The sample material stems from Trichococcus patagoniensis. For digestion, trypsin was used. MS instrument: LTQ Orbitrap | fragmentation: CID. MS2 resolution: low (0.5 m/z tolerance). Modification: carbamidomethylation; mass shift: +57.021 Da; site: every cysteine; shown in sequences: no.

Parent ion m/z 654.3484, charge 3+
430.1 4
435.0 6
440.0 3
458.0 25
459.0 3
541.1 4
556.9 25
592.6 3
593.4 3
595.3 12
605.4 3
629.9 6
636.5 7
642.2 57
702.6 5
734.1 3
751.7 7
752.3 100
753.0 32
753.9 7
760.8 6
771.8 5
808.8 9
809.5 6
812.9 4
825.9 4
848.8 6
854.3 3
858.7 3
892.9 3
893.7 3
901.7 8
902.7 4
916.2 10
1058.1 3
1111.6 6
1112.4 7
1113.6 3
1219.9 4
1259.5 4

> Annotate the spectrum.
752.3 (y12^2) | 753.0 (y6) | 556.9 (y9^2) | 458.0 (b5) | 916.2 (y7) | 808.8 (y13^2) | 901.7 (y15^2) | 1112.4 (y9) | 753.9 (y6 13C) | 760.8 (b14-H2O^2) | 1259.5 (y10) | 1113.6 (y9 13C) | 459.0 (b5 13C) | 440.0 (b5-H2O) | 593.4 (y5)

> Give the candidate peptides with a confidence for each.
ASSVIPFFPVYCIGLYK
Assignment confidence: almost certain, 99%

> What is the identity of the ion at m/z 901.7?
The ion observed at m/z 901.7 is y15^2. It represents the last 15 residues (SVIPFFPVYCIGLYK), charge 2+.

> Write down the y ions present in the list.
y5, y6, y7, y9, y10, y12, y13 and y15.

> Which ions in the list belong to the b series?
b5.

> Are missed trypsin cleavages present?
No.